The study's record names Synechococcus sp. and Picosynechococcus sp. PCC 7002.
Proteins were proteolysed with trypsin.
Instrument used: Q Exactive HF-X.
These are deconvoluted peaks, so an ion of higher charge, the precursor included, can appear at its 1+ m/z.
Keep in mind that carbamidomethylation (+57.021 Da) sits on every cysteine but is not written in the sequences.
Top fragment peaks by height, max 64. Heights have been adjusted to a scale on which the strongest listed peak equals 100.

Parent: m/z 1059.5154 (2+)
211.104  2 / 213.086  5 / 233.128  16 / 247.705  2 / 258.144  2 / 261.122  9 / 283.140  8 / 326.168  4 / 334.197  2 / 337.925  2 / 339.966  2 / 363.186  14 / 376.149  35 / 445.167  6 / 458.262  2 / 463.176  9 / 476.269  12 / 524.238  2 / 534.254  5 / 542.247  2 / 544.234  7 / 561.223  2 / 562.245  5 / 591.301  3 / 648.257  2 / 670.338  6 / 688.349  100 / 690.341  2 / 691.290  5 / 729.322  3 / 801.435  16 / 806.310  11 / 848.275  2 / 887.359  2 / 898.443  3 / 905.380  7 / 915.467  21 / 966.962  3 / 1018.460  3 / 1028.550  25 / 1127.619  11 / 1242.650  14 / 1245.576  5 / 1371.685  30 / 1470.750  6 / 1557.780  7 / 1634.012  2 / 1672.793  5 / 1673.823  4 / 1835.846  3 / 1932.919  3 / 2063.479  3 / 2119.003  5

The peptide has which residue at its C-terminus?
Residue: lysine (K).

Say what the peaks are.
363.186 (y_3), 476.269 (y_4), 591.301 (y_5), 688.349 (y_6), 801.435 (y_7), 915.467 (y_8), 1028.550 (y_9), 1127.619 (y_10), 1242.650 (y_11), 1371.685 (y_12), 1470.750 (y_13), 1557.780 (y_14), 1672.793 (y_15), 1835.846 (y_16), 1932.919 (y_17), 966.962 (y_17 2+), 283.140 (b_3), 561.223 (b_5), 648.257 (b_6), 258.144 (y_2-H2O), 458.262 (y_4-H2O), 670.338 (y_6-H2O), 898.443 (y_8-NH3), 729.322 (b_7-H2O), 213.086 (int. PD), 233.128 (int. PY-CO), 261.122 (int. PY), 326.168 (int. IPD), 376.149 (int. PYD), 463.176 (int. PYDS), 562.245 (int. PYDSV), 691.290 (int. PYDSVE)

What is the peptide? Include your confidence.
NAPYDSVEDVLNIPDLSEK
Match confidence: 99%

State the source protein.
Photosystem II extrinsic protein U (psbU, P74765, Picosynechococcus sp.), residues 87 to 105.

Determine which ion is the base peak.
m/z 688.349 = y_6; the last 6 residues (PDLSEK), charge 1+.

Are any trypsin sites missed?
Count: 0.